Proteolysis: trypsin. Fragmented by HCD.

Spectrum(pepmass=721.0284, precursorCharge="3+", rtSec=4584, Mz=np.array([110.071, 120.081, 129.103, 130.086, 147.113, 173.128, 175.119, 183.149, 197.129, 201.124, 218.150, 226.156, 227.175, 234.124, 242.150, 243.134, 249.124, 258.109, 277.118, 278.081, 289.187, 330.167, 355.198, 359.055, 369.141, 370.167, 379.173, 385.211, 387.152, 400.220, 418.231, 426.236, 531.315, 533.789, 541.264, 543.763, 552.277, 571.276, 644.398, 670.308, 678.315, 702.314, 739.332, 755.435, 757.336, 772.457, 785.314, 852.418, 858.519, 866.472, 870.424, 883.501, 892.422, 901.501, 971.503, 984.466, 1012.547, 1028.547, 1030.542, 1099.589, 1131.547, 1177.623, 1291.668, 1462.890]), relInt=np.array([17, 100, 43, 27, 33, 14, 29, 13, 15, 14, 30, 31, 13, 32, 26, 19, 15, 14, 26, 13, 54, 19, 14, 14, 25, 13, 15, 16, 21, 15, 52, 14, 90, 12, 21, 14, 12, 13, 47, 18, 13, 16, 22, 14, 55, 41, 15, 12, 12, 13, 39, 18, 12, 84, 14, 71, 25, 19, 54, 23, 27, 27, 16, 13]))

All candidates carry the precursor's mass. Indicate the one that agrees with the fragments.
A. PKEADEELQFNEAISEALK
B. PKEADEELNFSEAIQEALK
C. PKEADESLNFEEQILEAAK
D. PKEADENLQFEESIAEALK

Best fit: C
For the b and y ions, the match counts are 6 for A, 8 for B, 21 for C and 8 for D.

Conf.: 0.99
Peak annotations: 120.081 [F immonium], 531.315 [y5], 901.501 [y8], 984.466 [b9], 757.336 [b7], 1030.542 [y9], 289.187 [y3], 418.231 [y4], 644.398 [y6], 129.103 [y1-H2O], 772.457 [y7], 870.424 [b8], 147.113 [y1], 226.156 [b2], 218.150 [y2], 1177.623 [y10], 130.086 [y1-NH3], 1131.547 [b10], 242.150 [QI internal], 277.118 [FE internal], 369.141 [EEQ-H2O internal], 739.332 [b7-H2O], 387.152 [EEQ internal], 541.264 [b5], 330.167 [ESL internal], 243.134 [LE internal], 670.308 [b6], 883.501 [y8-H2O], 385.211 [LEAA internal], 1291.668 [y11], 379.173 [b7(2+)], 400.220 [y4-H2O], 249.124 [FE-CO internal], 201.124 [y2-NH3], 258.109 [EQ internal], 755.435 [y7-NH3], 426.236 [b4], 355.198 [b3], 370.167 [b7-H2O(2+)], 227.175 [IL internal], 852.418 [b8-H2O]